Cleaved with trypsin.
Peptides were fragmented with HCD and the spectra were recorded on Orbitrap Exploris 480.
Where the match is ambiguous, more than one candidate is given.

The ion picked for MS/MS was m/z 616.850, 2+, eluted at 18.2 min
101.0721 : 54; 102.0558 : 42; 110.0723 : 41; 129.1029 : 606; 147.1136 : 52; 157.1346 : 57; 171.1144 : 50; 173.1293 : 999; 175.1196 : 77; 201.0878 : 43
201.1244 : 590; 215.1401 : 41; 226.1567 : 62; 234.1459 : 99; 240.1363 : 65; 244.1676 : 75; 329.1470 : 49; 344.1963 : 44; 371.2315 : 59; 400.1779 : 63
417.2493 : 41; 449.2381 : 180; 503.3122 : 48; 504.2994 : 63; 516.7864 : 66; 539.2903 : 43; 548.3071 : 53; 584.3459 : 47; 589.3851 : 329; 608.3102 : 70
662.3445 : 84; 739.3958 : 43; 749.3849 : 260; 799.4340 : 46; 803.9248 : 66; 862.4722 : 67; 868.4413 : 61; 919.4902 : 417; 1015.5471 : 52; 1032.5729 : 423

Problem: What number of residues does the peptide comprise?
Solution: Peptide length = 12 residues.

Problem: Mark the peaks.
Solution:
234.1459 → y2 +KS
449.2381 → y4 +SQ
548.3071 → y5 +V
662.3445 → y6 +N
749.3849 → y7 +S
862.4722 → y8 +L
919.4902 → y9 +G
1032.5729 → y10 +L
516.7864 → y10++
201.1244 → b2 +TV
371.2315 → b4 +LG
344.1963 → y3-H2O
1015.5471 → y10-NH3
173.1293 → a2
171.1144 → internal-LG
101.0721 → immonium Q

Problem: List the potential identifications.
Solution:
  TVLGLSNVSQKS: 0.99